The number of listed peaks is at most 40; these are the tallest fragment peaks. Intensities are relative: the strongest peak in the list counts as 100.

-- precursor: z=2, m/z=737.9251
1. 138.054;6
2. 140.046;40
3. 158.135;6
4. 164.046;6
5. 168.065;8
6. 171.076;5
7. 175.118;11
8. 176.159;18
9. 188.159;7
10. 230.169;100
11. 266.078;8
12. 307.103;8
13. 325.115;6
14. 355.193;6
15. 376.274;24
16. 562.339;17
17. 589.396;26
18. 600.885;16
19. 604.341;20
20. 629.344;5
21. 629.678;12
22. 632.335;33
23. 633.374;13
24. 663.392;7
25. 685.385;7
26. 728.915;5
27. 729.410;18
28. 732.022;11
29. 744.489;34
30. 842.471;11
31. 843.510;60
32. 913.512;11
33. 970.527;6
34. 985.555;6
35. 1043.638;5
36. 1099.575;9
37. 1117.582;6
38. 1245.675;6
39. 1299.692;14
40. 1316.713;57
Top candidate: C(+57.02)NK(+229.16)PLAGEK(+229.16), probability 0.99
Chemical formula: C58[13C]8H113N15[15N]2O18S
Precursor mass error: -1.5 ppm
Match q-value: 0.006
Observed mass: 1473.836 Da
Peak annotations:
230.169	intact tag
376.274	y1
562.339	y3
600.885	y7²⁺
604.341	a3
632.335	b3
633.374	y4
728.915	precursor-H2O²⁺
729.410	precursor-NH3²⁺
842.471	b5
843.510	y6
913.512	b6
970.527	b7
1099.575	b8

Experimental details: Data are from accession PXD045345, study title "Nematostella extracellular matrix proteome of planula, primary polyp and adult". The sample material stems from Nematostella vectensis. Experimental condition: material: decellularized mesoglea (extracellular matrix). Peptides were produced with trypsin as the protease. The data come from Q Exactive.